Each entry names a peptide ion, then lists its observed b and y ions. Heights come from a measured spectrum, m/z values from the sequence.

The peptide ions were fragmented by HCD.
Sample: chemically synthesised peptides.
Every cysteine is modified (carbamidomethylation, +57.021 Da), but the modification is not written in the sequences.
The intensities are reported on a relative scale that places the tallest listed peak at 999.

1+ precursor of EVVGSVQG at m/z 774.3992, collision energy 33
204.098 823 y2
229.118 999 b2
303.166 220 y3
328.187 296 b3
385.208 285 b4
390.198 22 y4
447.220 55 y5
472.240 373 b5
546.288 165 y6
571.309 66 b6
699.367 33 b7

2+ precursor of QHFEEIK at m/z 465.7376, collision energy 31
147.113 951 y1
260.197 951 y2
266.125 95 b2
389.239 143 y3
401.708 357 y6²⁺
413.193 48 b3
518.282 309 y4
542.236 48 b4
665.350 999 y5
671.278 95 b5
784.362 48 b6
802.409 95 y6

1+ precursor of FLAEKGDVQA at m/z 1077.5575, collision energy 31
261.160 579 b2
332.197 480 b3
461.239 320 b4
589.334 230 b5
617.325 609 y6
646.356 240 b6
746.368 220 y7
761.383 999 b7
817.405 220 y8
860.451 839 b8
988.510 330 b9

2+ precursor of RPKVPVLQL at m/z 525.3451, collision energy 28
132.102 100 y1
254.161 50 b2
260.160 360 y2
339.227 90 b6²⁺
373.245 150 y3
395.769 350 b7²⁺
459.798 889 b8²⁺
481.325 360 b4
569.366 190 y5
677.446 500 b6
790.530 999 b7
918.588 120 b8

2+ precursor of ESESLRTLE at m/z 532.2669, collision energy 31
148.060 999 y1
217.082 160 b2
261.145 90 y2
518.293 370 y4
631.377 290 y5
702.342 50 b6
718.409 599 y6
803.389 50 b7
847.452 310 y7
916.473 70 b8
934.484 90 y8

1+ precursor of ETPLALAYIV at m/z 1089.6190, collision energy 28
441.234 120 b4
512.271 370 b5
625.356 430 b6
696.393 999 b7
859.456 909 b8
972.540 380 b9

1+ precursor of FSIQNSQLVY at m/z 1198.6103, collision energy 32
182.081 80 y1
235.108 390 b2
281.150 70 y2
348.192 250 b3
476.250 999 b4
590.293 889 b5
677.325 759 b6
805.384 629 b7
918.468 599 b8
1017.536 110 b9

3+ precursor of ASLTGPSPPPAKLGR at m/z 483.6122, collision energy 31
159.076 90 b2
175.119 30 y1
232.140 20 y2
272.160 30 b3
321.208 50 y6²⁺
345.224 30 y3
369.735 190 y7²⁺
373.208 60 b4
418.261 999 y8²⁺
430.230 20 b5
461.777 110 y9²⁺
473.319 20 y4
510.303 210 y10²⁺
538.814 470 y11²⁺
544.357 20 y5
589.338 360 y12²⁺
641.409 170 y6
645.880 60 y13²⁺
689.396 20 y14²⁺
738.462 230 y7
835.515 260 y8
922.547 80 y9
1019.600 10 y10

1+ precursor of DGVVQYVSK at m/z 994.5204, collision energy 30
147.113 90 y1
173.056 60 b2
234.145 280 y2
272.124 999 b3
333.213 250 y3
371.193 619 b4
496.277 779 y4
499.251 539 b5
624.335 490 y5
662.314 909 b6
723.404 310 y6
761.383 250 b7
879.493 220 y8

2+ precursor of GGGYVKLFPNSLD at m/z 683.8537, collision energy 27
134.045 30 y1
172.072 20 b3
247.129 320 y2
334.161 60 y3
335.135 160 b4
434.203 190 b5
448.204 20 y4
460.255 90 b9²⁺
517.277 150 b10²⁺
545.257 669 y5
560.793 460 b11²⁺
562.298 50 b6
617.335 40 b12²⁺
675.382 270 b7
692.325 170 y6
805.409 20 y7
822.451 999 b8
919.504 50 b9
933.504 140 y8
1032.572 120 y9
1033.547 180 b10
1120.579 420 b11

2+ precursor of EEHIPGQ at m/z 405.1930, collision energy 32
147.076 392 y1
204.098 164 y2
301.151 164 y3
396.151 999 b3
509.235 291 b4
663.310 63 b6

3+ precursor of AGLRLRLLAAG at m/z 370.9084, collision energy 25
147.076 70 y2
334.222 20 b6²⁺
390.764 20 b7²⁺
447.306 180 b8²⁺
482.824 999 b9²⁺
518.343 509 b10²⁺
520.340 30 y10²⁺